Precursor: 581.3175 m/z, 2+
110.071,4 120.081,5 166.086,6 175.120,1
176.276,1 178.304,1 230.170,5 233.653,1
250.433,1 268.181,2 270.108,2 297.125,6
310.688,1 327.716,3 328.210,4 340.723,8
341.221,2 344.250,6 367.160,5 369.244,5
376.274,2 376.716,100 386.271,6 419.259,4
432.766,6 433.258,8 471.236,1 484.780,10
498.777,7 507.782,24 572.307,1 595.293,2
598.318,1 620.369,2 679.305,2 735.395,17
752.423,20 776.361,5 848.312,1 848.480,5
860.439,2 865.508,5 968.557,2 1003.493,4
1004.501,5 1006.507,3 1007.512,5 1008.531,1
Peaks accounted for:
mz,ion
166.086,y1
297.125,y2
679.305,y6
776.361,y7
386.271,b1
752.423,b5
376.716,b5^2+
865.508,b6
433.258,b6^2+
498.777,b7^2+
620.369,b4-NH3
310.688,b4-NH3^2+
735.395,b5-NH3
848.480,b6-NH3
572.307,p-H2O^2+
270.108,PGD internal
367.160,PPGD internal
120.081,immonium F
230.170,intact tag
Sequences that fit:
1. (tmt)-RPPGDIMF - 0.95
Modified residues: a TMT 6/10/11-plex tag on the N-terminus | Precursor error: -0.9 ppm | Cleavages seen: 5 of 7 | Precursor neutral mass: 1160.620 Da | Peptide ends: one end was not made by the enzyme

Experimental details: The study's record names Homo sapiens and Mus musculus. Experimental condition: method: TMT isobaric labelling, high pH reversed-phase fractionation, nanoLC-MS/MS DDA; fraction: fraction 10. Digested with trypsin. Spectra were acquired by HCD fragmentation.